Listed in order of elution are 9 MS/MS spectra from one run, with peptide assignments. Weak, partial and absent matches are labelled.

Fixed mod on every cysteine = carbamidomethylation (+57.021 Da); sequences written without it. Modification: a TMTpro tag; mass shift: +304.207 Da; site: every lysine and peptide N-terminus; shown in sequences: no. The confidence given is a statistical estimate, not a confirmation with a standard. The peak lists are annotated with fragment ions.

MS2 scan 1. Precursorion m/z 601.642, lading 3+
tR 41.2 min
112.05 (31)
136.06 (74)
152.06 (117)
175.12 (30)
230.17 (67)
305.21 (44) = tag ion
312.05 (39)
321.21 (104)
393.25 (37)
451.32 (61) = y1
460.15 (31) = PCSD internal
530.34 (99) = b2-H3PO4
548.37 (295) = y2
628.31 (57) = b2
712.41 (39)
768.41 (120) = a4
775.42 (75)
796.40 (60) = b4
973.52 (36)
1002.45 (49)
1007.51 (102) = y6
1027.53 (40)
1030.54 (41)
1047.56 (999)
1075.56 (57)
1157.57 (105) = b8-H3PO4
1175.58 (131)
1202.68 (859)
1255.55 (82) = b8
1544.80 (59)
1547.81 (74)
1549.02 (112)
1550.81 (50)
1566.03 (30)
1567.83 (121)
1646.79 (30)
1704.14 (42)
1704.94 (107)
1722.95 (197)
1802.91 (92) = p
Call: RS[+79.9663]PAPCSDPK
Confidence in the match: 0.90
Runners-up: none found

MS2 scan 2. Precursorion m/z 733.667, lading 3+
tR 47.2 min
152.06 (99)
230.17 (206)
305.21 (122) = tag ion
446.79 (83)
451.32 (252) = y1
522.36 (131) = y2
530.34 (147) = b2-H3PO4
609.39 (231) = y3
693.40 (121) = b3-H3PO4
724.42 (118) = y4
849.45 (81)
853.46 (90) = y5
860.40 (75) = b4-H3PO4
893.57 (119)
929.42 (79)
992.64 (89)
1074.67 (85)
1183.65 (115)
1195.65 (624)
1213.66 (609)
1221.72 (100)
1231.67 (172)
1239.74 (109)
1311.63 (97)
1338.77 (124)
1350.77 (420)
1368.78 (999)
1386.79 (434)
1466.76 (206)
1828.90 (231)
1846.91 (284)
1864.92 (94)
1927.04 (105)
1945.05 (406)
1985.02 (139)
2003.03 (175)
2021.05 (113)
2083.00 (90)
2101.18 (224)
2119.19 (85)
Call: RS[+79.9663]YS[+79.9663]SATEEDSAK
Confidence in the match: 0.45
Runners-up: RS[+79.9663]YSS[+79.9663]ATEEDSAK, 0.25; RS[+79.9663]YSSAT[+79.9663]EEDSAK, 0.10
Localization is not certain.

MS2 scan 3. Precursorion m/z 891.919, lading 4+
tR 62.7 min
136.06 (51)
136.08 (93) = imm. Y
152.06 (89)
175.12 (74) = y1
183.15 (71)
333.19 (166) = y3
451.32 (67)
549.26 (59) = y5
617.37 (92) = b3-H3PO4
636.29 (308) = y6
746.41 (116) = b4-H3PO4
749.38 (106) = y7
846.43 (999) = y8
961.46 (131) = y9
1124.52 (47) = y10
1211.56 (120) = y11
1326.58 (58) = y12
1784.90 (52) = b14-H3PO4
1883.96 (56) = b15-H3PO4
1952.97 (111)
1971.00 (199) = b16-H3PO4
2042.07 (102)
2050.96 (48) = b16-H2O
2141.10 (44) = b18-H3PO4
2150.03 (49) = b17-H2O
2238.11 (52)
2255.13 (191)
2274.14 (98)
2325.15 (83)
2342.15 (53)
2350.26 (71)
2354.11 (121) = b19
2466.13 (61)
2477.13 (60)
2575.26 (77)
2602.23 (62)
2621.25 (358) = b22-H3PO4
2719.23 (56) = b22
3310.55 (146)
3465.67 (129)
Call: RSS[+79.9663]EASQAEGRPQNVSVADSYDPISTDASR
Confidence in the match: 0.45
Runners-up: RS[+79.9663]SEASQAEGRPQNVSVADSYDPISTDASR, 0.35; RSSEAS[+79.9663]QAEGRPQNVSVADSYDPISTDASR, 0.15
Localization is not certain.

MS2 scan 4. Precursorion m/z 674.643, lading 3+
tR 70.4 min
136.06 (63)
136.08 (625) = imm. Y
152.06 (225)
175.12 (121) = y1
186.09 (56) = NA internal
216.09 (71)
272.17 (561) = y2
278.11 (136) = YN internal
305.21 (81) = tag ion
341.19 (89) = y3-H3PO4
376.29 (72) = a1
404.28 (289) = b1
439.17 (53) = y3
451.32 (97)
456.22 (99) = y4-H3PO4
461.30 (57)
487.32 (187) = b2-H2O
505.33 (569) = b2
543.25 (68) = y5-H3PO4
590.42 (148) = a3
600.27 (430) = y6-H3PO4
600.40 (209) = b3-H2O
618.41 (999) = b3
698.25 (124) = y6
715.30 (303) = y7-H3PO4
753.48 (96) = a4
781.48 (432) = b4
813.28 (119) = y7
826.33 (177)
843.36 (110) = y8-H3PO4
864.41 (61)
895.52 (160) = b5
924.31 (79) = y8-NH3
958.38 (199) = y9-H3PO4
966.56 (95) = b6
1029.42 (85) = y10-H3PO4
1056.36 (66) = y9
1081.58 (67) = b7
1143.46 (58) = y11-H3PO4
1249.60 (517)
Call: VTLYNADQDGSDS[+79.9663]PR
Confidence in the match: 0.99
Runners-up: none found

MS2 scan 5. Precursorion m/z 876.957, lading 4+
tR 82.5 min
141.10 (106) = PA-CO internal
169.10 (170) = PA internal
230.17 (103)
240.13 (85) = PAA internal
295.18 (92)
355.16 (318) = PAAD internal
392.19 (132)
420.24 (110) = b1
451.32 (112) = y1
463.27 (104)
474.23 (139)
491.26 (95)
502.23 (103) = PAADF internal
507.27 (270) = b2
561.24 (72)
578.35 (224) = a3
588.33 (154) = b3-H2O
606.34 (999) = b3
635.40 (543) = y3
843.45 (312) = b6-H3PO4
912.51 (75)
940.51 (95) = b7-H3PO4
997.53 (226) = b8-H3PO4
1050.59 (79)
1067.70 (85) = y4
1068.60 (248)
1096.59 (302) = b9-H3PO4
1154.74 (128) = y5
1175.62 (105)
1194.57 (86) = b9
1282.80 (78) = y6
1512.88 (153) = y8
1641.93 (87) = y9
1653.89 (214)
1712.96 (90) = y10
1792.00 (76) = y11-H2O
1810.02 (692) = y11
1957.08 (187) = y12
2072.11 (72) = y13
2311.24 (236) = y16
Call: DSVPAS[+79.9663]PGVPAADFPAETEQSKPSK
Confidence in the match: 0.99
Runners-up: none found

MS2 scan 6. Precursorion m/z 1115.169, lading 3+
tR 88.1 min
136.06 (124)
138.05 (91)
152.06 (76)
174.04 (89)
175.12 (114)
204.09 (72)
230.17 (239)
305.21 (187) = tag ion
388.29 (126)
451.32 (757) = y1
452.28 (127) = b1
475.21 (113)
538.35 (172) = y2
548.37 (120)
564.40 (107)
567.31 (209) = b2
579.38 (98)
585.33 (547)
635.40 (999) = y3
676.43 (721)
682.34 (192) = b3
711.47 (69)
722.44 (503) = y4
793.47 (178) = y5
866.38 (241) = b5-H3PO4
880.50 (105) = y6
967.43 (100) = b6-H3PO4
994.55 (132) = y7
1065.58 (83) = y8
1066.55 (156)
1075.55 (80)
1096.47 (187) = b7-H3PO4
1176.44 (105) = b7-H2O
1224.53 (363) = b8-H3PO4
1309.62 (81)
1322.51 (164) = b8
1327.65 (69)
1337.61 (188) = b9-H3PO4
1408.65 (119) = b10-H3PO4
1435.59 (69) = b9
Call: FDDS[+79.9663]DTEQIAEEGDDNLANSASPSK
Confidence in the match: 0.90
Runners-up: FDDSDT[+79.9663]EQIAEEGDDNLANSASPSK, 0.05
Localization is not certain.

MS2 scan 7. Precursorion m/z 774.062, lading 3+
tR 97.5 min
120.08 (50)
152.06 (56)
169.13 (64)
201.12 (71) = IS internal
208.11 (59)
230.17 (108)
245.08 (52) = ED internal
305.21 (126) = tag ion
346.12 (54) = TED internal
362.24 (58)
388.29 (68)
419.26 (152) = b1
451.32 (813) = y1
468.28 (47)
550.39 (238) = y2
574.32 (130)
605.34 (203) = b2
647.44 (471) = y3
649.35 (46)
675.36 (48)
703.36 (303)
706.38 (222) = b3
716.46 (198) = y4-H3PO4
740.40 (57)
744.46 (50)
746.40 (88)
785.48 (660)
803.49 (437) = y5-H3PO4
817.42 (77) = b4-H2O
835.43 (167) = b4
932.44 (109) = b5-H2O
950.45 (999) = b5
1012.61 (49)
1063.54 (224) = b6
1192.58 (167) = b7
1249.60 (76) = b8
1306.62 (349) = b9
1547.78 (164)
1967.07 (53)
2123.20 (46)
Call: NWTEDIEGGISS[+79.9663]PVK
Confidence in the match: 0.98
Runners-up: none found

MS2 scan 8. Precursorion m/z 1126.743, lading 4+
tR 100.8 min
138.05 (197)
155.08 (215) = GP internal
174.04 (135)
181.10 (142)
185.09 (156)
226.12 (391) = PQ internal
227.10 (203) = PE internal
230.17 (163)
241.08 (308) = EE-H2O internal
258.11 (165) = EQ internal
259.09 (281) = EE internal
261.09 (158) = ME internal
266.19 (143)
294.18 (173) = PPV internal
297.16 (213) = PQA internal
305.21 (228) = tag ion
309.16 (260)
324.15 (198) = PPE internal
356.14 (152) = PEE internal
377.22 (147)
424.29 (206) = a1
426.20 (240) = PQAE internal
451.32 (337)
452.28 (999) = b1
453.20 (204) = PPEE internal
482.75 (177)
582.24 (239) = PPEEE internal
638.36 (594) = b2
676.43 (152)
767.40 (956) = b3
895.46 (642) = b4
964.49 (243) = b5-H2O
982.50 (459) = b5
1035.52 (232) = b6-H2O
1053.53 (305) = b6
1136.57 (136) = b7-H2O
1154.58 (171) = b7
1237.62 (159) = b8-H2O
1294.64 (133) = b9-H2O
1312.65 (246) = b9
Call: FWEQSATTGPPVTTQGPPEEEEEEGTPTTPQAEGAMESS[+79.9663]
Confidence in the match: 0.35
Runners-up: FWEQSATTGPPVTTQGPPEEEEEEGTPTTPQAEGAMES[+79.9663]S, 0.10; FWEQSATTGPPVTTQGPPEEEEEEGTPTT[+79.9663]PQAEGAMESS, 0.10
Localization is not certain.

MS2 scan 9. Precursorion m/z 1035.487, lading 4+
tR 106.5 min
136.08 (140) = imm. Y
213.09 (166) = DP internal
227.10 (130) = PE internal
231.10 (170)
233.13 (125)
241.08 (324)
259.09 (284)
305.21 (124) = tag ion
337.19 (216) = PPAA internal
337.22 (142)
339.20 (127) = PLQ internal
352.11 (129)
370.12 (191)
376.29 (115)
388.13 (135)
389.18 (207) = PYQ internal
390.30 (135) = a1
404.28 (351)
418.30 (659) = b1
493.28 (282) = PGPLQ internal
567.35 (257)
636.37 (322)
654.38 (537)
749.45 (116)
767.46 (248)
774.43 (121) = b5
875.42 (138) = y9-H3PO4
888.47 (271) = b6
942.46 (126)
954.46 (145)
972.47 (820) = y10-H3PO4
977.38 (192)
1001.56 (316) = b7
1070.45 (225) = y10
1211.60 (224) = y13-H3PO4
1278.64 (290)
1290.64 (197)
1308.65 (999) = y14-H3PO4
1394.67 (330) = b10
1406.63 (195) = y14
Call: LPGSDNLYDDPYQPEMTPGPLQPPAAPPTSTSSS[+79.9663]AR
Confidence in the match: 0.20
Runners-up: LPGSDNLYDDPYQPEMTPGPLQPPAAPPTS[+79.9663]TSSSAR, 0.15; LPGSDNLYDDPYQPEMTPGPLQPPAAPPTSTSS[+79.9663]SAR, 0.15; LPGSDNLYDDPYQPEMTPGPLQPPAAPPTSTS[+79.9663]SSAR, 0.15
Localization is not certain.

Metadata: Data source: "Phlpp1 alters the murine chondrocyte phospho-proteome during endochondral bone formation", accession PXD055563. Sample origin: Mus musculus. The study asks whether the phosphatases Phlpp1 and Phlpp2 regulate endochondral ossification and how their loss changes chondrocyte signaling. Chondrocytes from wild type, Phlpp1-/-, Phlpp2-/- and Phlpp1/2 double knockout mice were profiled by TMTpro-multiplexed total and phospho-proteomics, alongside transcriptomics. Conditions of this sample: material: chondrocytes; extract: phosphopeptide enriched (Fe-NTA); fraction: 06. Cleavage enzyme: trypsin. Acquisition instrument: Orbitrap Fusion Lumos.